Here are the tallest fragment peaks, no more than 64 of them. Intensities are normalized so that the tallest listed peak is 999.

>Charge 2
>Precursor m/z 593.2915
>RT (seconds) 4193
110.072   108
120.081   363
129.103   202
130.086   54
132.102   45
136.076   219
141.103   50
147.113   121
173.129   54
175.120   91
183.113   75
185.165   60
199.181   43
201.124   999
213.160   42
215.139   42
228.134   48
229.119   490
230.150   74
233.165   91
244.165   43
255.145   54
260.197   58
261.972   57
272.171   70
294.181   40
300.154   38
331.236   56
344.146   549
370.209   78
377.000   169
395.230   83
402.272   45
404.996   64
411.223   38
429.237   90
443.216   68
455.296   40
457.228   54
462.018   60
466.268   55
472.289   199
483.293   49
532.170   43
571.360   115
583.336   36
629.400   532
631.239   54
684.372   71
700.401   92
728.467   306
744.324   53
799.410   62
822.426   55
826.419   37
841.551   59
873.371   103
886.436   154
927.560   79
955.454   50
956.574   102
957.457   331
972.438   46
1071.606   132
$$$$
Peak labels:
  147.11 y1 +K
  294.18 y2 +F
  395.23 y3 +T
  466.27 y4 +A
  684.37 y6 +AF
  799.41 y7 +D
  886.44 y8 +S
  957.46 y9 +A
  229.12 b2 +DI
  300.15 b3 +A
  129.10 y1-H2O
  130.09 y1-NH3
  201.12 a2
  120.08 F immonium
Interpretation: DIASDAFATFK (confidence 0.99)
Modified residues: none
Elemental formula: C54H80N12O18
Mass error: -2.4 ppm
Explained intensity: 39%
Bond coverage: 8 of 10
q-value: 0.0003
Neutral mass: 1184.568 Da
Specificity: one end was not made by the enzyme
Residues whose order the peaks leave open: D1-I2, A6-F7

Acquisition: Taxon: Danio rerio. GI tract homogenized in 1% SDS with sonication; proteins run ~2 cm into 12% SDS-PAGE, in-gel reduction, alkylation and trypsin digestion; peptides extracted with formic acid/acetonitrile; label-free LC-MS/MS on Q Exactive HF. The sample: material: gastrointestinal tract. Protease for the digest: trypsin. How were the spectra acquired? On Q Exactive HF, using HCD.